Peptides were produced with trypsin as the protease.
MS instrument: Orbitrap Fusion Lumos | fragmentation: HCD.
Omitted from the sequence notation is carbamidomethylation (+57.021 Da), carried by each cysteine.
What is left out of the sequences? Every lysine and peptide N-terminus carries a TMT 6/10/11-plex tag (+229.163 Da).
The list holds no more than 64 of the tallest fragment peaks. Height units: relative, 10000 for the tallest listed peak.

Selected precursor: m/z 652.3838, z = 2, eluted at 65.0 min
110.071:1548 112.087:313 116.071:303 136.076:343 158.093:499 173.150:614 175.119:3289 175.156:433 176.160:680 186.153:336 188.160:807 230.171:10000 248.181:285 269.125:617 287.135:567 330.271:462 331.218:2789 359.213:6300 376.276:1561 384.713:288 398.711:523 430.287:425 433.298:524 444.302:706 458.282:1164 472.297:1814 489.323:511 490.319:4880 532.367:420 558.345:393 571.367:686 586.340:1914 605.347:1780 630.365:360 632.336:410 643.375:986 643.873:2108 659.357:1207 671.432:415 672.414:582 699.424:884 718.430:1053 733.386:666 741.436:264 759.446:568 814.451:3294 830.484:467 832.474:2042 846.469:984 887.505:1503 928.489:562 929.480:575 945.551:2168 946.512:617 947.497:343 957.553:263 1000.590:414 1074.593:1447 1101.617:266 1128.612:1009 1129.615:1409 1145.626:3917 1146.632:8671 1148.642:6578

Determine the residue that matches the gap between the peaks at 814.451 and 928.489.
The gap equals 114.038 and corresponds to asparagine (N), which has a residue mass of 114.043.

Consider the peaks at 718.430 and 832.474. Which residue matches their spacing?
The interval measures 114.044 and matches asparagine (N), residue mass 114.043.

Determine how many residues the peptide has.
It contains 7 residues.

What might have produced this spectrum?
1) ELNLDNK 0.99

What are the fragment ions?
230.171 (intact tag), 331.218 (a1), 359.213 (b1), 376.276 (y1), 444.302 (a2), 472.297 (b2), 490.319 (y2), 558.345 (a3), 586.340 (b3), 605.347 (y3), 643.375 (precursor-H2O²⁺), 643.873 (precursor-NH3²⁺), 671.432 (a4), 699.424 (b4), 718.430 (y4), 814.451 (b5), 832.474 (y5), 928.489 (b6), 929.480 (b6 M+1), 945.551 (y6)
Probably co-isolated: EVLTSAGLER/2 at m/z 652.37, with 175.119 (y1), 458.282 (b2), 571.367 (b3), 632.336 (y6), 672.414 (b4), 733.386 (y7), 759.446 (b5), 830.484 (b6), 846.469 (y8), 887.505 (b7), 1000.590 (b8)